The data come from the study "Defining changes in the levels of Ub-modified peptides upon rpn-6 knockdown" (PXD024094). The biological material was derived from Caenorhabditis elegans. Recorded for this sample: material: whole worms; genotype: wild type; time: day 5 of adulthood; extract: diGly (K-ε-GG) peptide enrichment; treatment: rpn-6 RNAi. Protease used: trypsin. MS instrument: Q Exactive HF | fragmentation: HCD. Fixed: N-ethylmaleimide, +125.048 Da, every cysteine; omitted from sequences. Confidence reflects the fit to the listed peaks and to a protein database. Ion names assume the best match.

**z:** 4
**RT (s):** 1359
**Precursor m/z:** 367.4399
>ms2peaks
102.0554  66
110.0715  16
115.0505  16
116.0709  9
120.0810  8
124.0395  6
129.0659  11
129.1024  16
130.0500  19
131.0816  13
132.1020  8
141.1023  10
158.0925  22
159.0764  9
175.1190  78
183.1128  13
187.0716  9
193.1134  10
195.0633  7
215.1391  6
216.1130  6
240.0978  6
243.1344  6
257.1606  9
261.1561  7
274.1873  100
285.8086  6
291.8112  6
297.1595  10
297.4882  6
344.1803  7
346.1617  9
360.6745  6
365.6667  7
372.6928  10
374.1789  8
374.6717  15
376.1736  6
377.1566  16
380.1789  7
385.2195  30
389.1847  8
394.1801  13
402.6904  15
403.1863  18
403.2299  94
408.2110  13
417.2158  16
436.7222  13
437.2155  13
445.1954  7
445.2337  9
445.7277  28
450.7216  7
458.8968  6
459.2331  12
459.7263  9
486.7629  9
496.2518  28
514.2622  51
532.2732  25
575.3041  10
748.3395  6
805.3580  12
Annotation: 175.1190 [y1 +R] | 274.1873 [y2 +V] | 403.2299 [y3 +E] | 532.2732 [y4 +E] | 394.1801 [b3 +QQH] | 158.0925 [y1-NH3] | 257.1606 [y2-NH3] | 385.2195 [y3-H2O] | 193.1134 [y3-H2O(2+)] | 514.2622 [y4-H2O] | 240.0978 [b2-NH3] | 376.1736 [b3-H2O] | 377.1566 [b3-NH3] | 805.3580 [b6-NH3] | 402.6904 [b6-H2O(2+)] | 403.1863 [b6-NH3(2+)] | 459.2331 [b7-H2O(2+)] | 459.7263 [b7-NH3(2+)] | 159.0764 [int GE-CO] | 187.0716 [int GE] | 215.1391 [int EL-CO] | 243.1344 [int EL] | 102.0554 [imm(E)] | 110.0715 [imm(H)]
Likeliest peptide: QQHK[GG]GELEEVR
Match confidence: 99%
Alternative assignments: none found
Precursor mass error: +2.1 ppm; Share of listed intensity explained: 60%; Precursor neutral mass: 1465.730 Da; Cleavage: one end was not made by the enzyme